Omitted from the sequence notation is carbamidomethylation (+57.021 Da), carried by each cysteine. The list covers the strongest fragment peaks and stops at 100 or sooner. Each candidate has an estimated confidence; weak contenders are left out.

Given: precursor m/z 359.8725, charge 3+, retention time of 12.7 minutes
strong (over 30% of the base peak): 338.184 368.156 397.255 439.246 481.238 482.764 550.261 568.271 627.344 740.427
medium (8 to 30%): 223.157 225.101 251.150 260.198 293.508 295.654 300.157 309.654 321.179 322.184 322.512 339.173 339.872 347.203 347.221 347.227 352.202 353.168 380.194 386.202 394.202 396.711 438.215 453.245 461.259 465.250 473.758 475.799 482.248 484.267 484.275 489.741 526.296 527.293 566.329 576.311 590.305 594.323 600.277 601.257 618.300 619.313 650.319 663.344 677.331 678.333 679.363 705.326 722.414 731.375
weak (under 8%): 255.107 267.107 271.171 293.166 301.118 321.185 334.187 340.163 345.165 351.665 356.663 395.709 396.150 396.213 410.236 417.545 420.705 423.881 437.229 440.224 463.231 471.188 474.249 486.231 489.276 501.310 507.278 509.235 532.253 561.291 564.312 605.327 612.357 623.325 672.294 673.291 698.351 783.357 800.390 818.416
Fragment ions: 260.198: y2; 293.166: y7^3+; 338.184: b3; 368.156: int. TEH; 380.194: int. EHL; 397.255: y3; 439.246: y7^2+; 473.758: y8-H2O^2+; 474.249: y8-NH3^2+; 481.238: int. HLTE; 482.764: y8^2+; 526.296: y4; 627.344: y5; 663.344: b6-H2O; 722.414: y6-H2O; 740.427: y6; 818.416: b7
First choice: ISHLTEHLK
Chance of being right: 99%
PTMs: none
Elemental formula: C48H80N14O14
Precursor error: -2.0 ppm
Explained intensity: 38%
Bond coverage: 7 of 8
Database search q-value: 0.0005
Protein match: Small ribosomal subunit protein uS15 (rpsO, A0A1G5B0E8)
Residues: 35-43
Residues whose order the peaks leave open: L8-K9

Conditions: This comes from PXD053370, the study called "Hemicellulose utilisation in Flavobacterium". Sampled organism(s): Flavobacterium sp. F52. Protease for the digest: trypsin. Tandem mass spectra were obtained on Orbitrap Fusion.